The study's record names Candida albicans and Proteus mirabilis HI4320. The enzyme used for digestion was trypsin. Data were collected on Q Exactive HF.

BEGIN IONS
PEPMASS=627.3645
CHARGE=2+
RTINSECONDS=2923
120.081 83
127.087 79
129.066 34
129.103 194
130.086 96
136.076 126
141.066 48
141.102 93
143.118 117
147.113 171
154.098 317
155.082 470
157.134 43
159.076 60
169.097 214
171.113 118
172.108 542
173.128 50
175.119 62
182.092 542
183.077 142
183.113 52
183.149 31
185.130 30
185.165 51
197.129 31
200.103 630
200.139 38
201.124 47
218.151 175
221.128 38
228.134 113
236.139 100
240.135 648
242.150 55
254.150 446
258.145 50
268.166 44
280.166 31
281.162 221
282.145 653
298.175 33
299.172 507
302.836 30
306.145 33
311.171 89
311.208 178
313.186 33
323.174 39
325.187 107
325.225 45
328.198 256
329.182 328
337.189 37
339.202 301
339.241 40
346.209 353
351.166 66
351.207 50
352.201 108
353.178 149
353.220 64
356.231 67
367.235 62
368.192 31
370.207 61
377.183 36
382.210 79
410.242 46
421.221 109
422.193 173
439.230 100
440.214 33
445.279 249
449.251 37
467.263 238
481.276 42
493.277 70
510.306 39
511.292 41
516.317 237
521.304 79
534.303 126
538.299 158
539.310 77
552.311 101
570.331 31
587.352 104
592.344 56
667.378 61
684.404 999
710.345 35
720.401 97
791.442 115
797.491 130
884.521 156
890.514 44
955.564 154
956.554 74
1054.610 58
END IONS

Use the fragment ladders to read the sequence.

The neutral mass is 1252.714 Da for the 2+ precursor at m/z 627.3645.

y-ion series, C-terminus onward, starting at 19.018 (water plus a proton):
y1 147.113: +128.095 = K
y2 218.151: +71.038 = A
y3 346.209: +128.058 = Q
y4 445.279: +99.070 = V
y5 516.317: +71.038 = A
y6 587.352: +71.035 = A
y7 684.404: +97.052 = P
y8 797.491: +113.087 = L/I
y9 884.521: +87.030 = S
y10 955.564: +71.043 = A
How far from the last y ion to MH+? 298.16 = a gap that this step does not resolve

The b ladder begins at 1.007 (a proton) and is read from the N-terminus:
b2 200.103: +199.096 = a gap that may be A + Q (this step gives no order)
b3 299.172: +99.069 = V
b4 370.207: +71.035 = A
b6 570.331: +200.124 = a gap that may be L/I + S, or T + V (this step gives no order)
b7 667.378: +97.047 = P

Result: (199.096 Da)VASLPAAVQAK, incomplete where a mass is shown. Leu and Ile weigh the same, so both are written L.

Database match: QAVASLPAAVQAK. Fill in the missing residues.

QA accounts for the 199.096 gap (calc. 199.096).
Its calculated mass is 1252.714 Da, and the precursor gives 1252.714.

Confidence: 0.99
Interpreted peaks:
| m/z | ion |
|---|---|
| 147.113 | y1 +K |
| 218.151 | y2 +A |
| 346.209 | y3 +Q |
| 445.279 | y4 +V |
| 516.317 | y5 +A |
| 587.352 | y6 +A |
| 684.404 | y7 +P |
| 797.491 | y8 +L |
| 884.521 | y9 +S |
| 955.564 | y10 +A |
| 200.103 | b2 +QA |
| 299.172 | b3 +V |
| 370.207 | b4 +A |
| 570.331 | b6 +SL |
| 667.378 | b7 +P |
| 129.103 | y1-H2O |
| 130.086 | y1-NH3 |
| 200.139 | y2-H2O |
| 201.124 | y2-NH3 |
| 328.198 | y3-H2O |
| 329.182 | y3-NH3 |
| 182.092 | b2-H2O |
| 183.077 | b2-NH3 |
| 281.162 | b3-H2O |
| 282.145 | b3-NH3 |
| 352.201 | b4-H2O |
| 439.230 | b5-H2O |
| 440.214 | b5-NH3 |
| 552.311 | b6-H2O |
| 720.401 | b8-H2O |
| 791.442 | b9-H2O |
| 890.514 | b10-H2O |
| 172.108 | a2 |
| 141.066 | internal AS-H2O |
| 141.102 | internal PA-CO |
| 143.118 | internal AV-CO |
| 159.076 | internal AS |
| 169.097 | internal PA |
| 171.113 | internal AV |
| 228.134 | internal VQ |
| 240.135 | internal PAA |
| 242.150 | internal AVA |
| 258.145 | internal VAS |
| 280.166 | internal SLP-H2O |
| 298.175 | internal SLP |
| 339.202 | internal PAAV |
| 353.220 | internal LPAA |
| 467.263 | internal PAAVQ |
| 538.299 | internal PAAVQA |